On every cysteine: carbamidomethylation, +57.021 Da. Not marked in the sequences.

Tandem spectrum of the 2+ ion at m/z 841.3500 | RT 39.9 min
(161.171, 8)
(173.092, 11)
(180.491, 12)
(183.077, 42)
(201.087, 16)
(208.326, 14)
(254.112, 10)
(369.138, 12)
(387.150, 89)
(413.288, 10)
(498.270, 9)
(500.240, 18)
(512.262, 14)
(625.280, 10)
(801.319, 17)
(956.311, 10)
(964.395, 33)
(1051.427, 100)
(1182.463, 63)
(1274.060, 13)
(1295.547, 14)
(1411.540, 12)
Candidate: (+42.01)-ASADLMSYCEEHAR, highly likely, 85% / none of these, less likely, 15%
Formula: C68H104N20O26S2
Theoretical neutral mass: 1680.6872 Da
Error: -1.0 ppm
Share of listed intensity explained: 82%
Cleavages seen: 7 of 13
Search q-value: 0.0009
From protein: Guanine nucleotide-binding protein G(I)/G(S)/G(O) subunit gamma-12 (GNG12, Q9UBI6)
Protein positions: 35-48
Residues the ladder does not order: A1-S2, A3-D4, C9-E10, E11-R14
Annotated peaks:
173.092 → a2
183.077 → b2-H2O
201.087 → b2
254.112 → b3-H2O
369.138 → b4-H2O
387.150 → b4
500.240 → b5
512.262 → y4
801.319 → y6
964.395 → y7
1051.427 → y8
1182.463 → y9
1295.547 → y10

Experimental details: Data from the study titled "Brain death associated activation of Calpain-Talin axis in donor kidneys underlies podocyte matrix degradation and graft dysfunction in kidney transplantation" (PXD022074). Source species: Homo sapiens. Recorded for this sample: run type: fraction series; material: kidney cortex biopsy, pooled; fraction: gel slice 24. For digestion, trypsin was used. The spectra were recorded on Q Exactive HF.